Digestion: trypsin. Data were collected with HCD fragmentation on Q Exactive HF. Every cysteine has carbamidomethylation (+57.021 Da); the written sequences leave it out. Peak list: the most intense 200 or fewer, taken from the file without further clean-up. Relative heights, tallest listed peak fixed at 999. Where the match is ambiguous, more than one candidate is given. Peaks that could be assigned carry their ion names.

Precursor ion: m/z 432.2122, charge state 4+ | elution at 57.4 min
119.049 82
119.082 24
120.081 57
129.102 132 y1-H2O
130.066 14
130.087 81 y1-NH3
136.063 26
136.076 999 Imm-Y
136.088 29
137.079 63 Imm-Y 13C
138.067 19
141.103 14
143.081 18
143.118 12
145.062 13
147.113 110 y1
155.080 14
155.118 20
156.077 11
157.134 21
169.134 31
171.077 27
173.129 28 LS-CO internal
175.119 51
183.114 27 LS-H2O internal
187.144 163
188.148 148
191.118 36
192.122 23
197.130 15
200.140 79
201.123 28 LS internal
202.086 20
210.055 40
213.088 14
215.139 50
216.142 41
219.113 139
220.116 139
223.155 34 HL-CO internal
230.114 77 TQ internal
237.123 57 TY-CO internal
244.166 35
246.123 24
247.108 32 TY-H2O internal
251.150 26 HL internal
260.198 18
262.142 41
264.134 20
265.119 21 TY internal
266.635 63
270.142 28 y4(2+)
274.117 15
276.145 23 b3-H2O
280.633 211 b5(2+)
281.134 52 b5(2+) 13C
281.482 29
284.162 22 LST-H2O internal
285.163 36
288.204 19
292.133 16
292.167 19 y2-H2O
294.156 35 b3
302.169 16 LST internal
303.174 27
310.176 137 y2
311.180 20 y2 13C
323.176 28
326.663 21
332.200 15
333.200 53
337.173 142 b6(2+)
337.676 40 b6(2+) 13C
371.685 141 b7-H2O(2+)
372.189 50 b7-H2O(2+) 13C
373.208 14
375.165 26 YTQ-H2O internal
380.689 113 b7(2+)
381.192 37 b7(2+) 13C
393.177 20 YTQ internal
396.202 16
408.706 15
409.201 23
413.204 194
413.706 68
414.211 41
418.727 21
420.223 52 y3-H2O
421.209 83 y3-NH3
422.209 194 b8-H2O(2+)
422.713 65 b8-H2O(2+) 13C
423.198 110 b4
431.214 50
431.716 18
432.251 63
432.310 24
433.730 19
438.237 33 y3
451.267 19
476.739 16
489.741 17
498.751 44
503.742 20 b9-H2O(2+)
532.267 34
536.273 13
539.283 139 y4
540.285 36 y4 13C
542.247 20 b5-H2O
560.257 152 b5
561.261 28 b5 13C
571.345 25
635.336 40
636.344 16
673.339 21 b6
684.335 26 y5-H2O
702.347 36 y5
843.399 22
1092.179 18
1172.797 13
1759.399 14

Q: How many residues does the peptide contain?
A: The peptide is 14 residues long.

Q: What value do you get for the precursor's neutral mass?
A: 1724.820 Da, found by subtracting 1.00728 from the m/z and multiplying the difference by 4.

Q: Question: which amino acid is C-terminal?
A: The residue is lysine (K).

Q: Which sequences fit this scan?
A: HGVEHLSTYYTQYK
Match confidence: high

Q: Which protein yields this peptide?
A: Large ribosomal subunit protein eL21 (rpl-21, P34334, Caenorhabditis elegans), residues 22 to 35.